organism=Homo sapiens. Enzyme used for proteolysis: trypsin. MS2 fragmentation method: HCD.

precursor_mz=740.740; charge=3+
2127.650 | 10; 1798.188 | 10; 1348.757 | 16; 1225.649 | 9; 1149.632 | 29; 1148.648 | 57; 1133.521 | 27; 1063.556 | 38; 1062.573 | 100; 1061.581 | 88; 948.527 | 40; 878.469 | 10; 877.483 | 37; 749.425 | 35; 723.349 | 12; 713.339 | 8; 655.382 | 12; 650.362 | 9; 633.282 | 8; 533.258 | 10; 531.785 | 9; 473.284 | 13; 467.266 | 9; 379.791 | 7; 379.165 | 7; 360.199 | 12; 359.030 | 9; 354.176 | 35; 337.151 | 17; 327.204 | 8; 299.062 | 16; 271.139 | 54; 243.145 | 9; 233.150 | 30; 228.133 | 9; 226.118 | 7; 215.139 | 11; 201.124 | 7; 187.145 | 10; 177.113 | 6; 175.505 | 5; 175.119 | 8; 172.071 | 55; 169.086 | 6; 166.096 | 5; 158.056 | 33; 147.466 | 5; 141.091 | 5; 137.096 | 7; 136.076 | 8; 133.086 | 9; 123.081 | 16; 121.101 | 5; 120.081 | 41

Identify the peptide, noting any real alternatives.
[+43.0058]-QVTITGSAASISLAQYLINAR
Conf.: 99%
Other possibilities: n/a

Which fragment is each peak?
136.08 (immonium Y) | 172.07 (b1) | 175.12 (y1) | 243.15 (a2) | 271.14 (b2) | 354.18 (b3-H2O) | 360.20 (y3) | 467.27 (b4-H2O) | 473.28 (y4) | 713.34 (b7-NH3) | 749.43 (y6) | 877.48 (y7) | 948.53 (y8) | 1148.65 (y10) | 1348.76 (y12)

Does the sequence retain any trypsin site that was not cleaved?
Zero missed sites.